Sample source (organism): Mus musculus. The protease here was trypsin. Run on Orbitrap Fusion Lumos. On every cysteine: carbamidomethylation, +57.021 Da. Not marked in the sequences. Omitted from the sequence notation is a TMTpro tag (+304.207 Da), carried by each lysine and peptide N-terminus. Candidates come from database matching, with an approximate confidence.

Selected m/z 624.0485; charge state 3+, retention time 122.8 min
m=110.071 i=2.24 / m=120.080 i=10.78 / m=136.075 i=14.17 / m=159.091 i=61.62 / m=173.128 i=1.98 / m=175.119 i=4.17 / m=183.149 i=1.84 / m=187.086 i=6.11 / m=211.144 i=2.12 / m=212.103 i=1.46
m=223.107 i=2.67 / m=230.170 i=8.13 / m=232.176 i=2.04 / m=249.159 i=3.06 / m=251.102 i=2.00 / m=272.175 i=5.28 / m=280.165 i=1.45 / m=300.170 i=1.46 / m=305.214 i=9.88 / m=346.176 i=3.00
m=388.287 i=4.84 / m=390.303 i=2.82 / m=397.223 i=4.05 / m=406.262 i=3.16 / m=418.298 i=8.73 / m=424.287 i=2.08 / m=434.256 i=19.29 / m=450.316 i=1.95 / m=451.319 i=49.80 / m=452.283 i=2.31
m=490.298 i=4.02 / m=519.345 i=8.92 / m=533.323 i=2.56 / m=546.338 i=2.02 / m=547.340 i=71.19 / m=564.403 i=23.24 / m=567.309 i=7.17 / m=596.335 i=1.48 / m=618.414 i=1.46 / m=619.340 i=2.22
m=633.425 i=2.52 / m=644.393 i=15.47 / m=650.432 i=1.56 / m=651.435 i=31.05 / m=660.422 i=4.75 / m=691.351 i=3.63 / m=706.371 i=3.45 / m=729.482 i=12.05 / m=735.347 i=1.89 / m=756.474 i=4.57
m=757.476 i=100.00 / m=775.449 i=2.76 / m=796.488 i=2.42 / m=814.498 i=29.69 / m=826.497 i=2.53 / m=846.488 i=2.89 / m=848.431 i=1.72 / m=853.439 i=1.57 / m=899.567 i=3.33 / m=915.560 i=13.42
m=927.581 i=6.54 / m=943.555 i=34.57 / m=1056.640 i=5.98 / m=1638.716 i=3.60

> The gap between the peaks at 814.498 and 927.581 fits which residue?
Taking the difference yields 113.083, in agreement with leucine or isoleucine (L/I), residue mass 113.084.

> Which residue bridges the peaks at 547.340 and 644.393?
Between the peaks lies a gap of 97.053, matching proline (P), for which the residue mass is 97.053.

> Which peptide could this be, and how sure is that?
#1 EIPLWIYSLK [99%]

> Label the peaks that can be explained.
y1 +K = 451.319 | y2 +L = 564.403 | y3 +S = 651.435 | y4 +Y = 814.498 | y5 +I = 927.581 | b1 +E = 434.256 | b2 +I = 547.340 | b3 +P = 644.393 | b4 +L = 757.476 | b5 +W = 943.555 | b6 +I = 1056.640 | y3-H2O = 633.425 | y4-H2O = 796.488 | a1 = 406.262 | a2 = 519.345 | a4 = 729.482 | a5 = 915.560 | int IP-CO = 183.149 | int IP = 211.144 | int YS-CO = 223.107 | int YS = 251.102 | int LW-CO = 272.175 | int LW = 300.170 | int PLW = 397.223 | imm Y = 136.075 | imm W = 159.091 | intact tag = 305.214

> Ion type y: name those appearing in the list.
y1, y2, y3, y4 and y5.

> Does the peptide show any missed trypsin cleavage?
The peptide contains none.

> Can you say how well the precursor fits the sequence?
Error in ppm: -1.3 (calculated m/z 624.0493).